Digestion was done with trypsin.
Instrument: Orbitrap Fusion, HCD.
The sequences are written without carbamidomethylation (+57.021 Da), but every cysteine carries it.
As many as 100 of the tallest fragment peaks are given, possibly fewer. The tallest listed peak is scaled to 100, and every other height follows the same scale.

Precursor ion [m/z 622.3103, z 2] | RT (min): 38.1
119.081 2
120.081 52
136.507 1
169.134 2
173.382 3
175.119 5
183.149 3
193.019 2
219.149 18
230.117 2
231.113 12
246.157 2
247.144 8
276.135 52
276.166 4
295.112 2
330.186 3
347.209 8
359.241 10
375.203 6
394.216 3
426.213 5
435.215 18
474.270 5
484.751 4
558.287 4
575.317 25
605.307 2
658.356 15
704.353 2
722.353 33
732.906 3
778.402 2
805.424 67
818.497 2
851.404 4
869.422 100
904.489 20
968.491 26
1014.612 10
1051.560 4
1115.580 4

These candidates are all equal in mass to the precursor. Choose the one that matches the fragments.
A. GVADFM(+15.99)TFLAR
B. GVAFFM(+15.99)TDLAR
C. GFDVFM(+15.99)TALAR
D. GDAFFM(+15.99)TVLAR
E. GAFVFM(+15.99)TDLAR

E, that is, GAFVFM(+15.99)TDLAR. Compare the matched b and y ions: 3 for A, 9 for B, 3 for C, 3 for D and 13 for E.

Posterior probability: 0.99
Fragment annotation: y7 = 869.422, y7-CH4SO = 805.424, b3 = 276.135, F immonium = 120.081, y6 = 722.353, y8 = 968.491, y5 = 575.317, y8-CH4SO = 904.489, y7²⁺ = 435.215, internal FV-CO = 219.149, y6-CH4SO = 658.356, y3 = 359.241, a4 = 347.209, internal FV = 247.144, b4 = 375.203, y1 = 175.119, y7-H2O²⁺ = 426.213, y4 = 474.270, y9-CH4SO = 1051.560, y7-H2O = 851.404, y9²⁺ = 558.287, y8²⁺ = 484.751, internal FVF = 394.216, y2 = 246.157, b6-CH4SO = 605.307, internal FM(+15.99) = 295.112